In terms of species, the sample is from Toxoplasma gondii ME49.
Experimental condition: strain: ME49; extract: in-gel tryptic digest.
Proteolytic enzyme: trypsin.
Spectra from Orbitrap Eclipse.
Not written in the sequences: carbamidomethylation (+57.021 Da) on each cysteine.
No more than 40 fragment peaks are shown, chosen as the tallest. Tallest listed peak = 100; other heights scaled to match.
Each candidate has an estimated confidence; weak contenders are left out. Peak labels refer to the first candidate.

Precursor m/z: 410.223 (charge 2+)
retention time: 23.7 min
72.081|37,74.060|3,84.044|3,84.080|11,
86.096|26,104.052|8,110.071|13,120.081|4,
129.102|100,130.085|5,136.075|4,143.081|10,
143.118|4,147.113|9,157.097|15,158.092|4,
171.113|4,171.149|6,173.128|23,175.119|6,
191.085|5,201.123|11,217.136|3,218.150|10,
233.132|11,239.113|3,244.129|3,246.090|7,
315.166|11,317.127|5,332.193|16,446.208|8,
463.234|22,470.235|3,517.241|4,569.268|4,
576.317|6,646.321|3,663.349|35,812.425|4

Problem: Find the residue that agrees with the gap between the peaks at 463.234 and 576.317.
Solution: Spacing 113.083 -> leucine or isoleucine (L/I), residue mass 113.084.

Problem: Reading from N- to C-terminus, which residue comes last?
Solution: Lysine, K.

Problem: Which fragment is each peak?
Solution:
- y1+, 147.113
- y2+, 218.150
- y3+, 332.193
- y4+, 463.234
- y5+, 576.317
- y6+, 663.349
- b2+, 157.097
- b3+, 244.129
- y1-NH3+, 130.085
- y2-NH3+, 201.123
- y3-NH3+, 315.166
- y4-NH3+, 446.208
- y6-NH3+, 646.321
- a2+, 129.102
- internal-MN, 246.090
- internal-MNA, 317.127
- Imm-V, 72.081
- Imm-K-NH3, 84.080
- Imm-L/I, 86.096
- Imm-M, 104.052

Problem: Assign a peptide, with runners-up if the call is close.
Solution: GVSLMNAK (confident, 99%)

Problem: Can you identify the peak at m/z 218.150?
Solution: That's y2+ at m/z 218.150, in other words the last 2 residues (AK), charge 1+.